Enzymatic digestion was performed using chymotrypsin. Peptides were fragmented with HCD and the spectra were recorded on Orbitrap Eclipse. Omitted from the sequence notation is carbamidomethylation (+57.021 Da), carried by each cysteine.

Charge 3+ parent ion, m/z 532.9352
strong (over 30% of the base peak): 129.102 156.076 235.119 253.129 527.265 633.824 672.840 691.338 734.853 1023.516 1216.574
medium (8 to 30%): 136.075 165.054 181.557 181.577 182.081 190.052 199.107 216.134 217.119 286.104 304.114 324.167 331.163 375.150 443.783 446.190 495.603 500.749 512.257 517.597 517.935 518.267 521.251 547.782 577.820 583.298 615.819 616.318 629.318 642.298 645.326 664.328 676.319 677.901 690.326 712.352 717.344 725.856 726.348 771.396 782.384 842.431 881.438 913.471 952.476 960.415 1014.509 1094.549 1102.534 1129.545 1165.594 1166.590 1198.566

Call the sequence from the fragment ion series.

The neutral mass of the precursor (m/z 532.9352, 3+) is 1595.784 Da.

From a start of water plus a proton (19.018), the y ions read from the C-terminal end:
y1 156.076: +137.058 = H
y2 253.129: +97.053 = P
y ion 782.384: +529.255 = a stretch that the mass alone does not identify
y ion 881.438: +99.054 = V
y ion 952.476: +71.038 = A
y ion 1023.516: +71.040 = A
y ion 1094.549: +71.033 = A
y ion 1165.594: +71.045 = A
Interval from the last y ion to the full peptide (MH+): 431.20 = a stretch that the mass alone does not identify

b-ion ladder, read starting at the N-terminus, from a single proton (1.007):
b2 216.134: +215.127 = a gap consistent with K + S
b3 331.163: +115.029 = D
b ion 645.326: +314.163 = a gap consistent with K + W

From b 331.163, y 1165.594 and the neutral mass: 101.04 = T

Partial sequence: {215.127}DTAAAAV{529.255}PH.

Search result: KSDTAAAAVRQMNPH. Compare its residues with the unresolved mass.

The gap of 215.127 is KS, calculated 215.127.
The gap of 529.255 is RQMN, calculated 529.243.
The whole peptide comes to 1595.784 Da, against 1595.784 measured.

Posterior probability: 99%
Identified fragments:
mz,ion
156.076,y1
253.129,y2
782.384,y6
881.438,y7
952.476,y8
1023.516,y9
512.257,y9++
1094.549,y10
547.782,y10++
1165.594,y11
583.298,y11++
633.824,y12++
691.338,y13++
734.853,y14++
216.134,b2
331.163,b3
645.326,b7
615.819,b12++
672.840,b13++
235.119,y2-H2O
725.856,y14-H2O++
726.348,y14-NH3++
199.107,b2-NH3
664.328,b13-NH3++
712.352,b14-H2O++
527.265,prec-NH3+++
286.104,int. SDT-H2O
304.114,int. SDT
375.150,int. SDTA
616.318,b12++ 13C
1166.590,y11 13C